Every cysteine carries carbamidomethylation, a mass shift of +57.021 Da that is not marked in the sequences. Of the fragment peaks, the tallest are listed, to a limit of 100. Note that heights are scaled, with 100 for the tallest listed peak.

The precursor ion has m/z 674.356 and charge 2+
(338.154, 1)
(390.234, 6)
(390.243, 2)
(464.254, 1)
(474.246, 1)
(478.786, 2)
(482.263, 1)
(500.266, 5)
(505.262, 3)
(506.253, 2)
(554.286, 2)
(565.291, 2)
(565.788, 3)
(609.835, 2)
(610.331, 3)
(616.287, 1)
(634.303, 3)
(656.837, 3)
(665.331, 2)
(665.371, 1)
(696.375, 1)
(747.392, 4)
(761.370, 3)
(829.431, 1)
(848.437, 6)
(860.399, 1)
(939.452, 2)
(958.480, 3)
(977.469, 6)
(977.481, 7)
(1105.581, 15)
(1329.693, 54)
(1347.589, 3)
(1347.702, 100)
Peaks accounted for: y4 (390.234); b4-H2O (482.263); b4 (500.266); y5 (505.262); y11^2+ (609.835); y11^2+ iso1 (610.331); y6-H2O (616.287); y6 (634.303); y7 (747.392); y8 (848.437); b8 (958.480); y9 (977.481); y10 (1105.581); precursor (1347.702)
Matches:
- ELKETLEN[Deamidated]SGVK	0.99
Theoretical neutral mass: 1346.6929 Da
Intensity explained: 63%
Order taken from the database: S9-K12

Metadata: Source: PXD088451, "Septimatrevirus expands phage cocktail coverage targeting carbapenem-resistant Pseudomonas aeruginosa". Proteins were proteolysed with trypsin. Instrument used: timsTOF HT.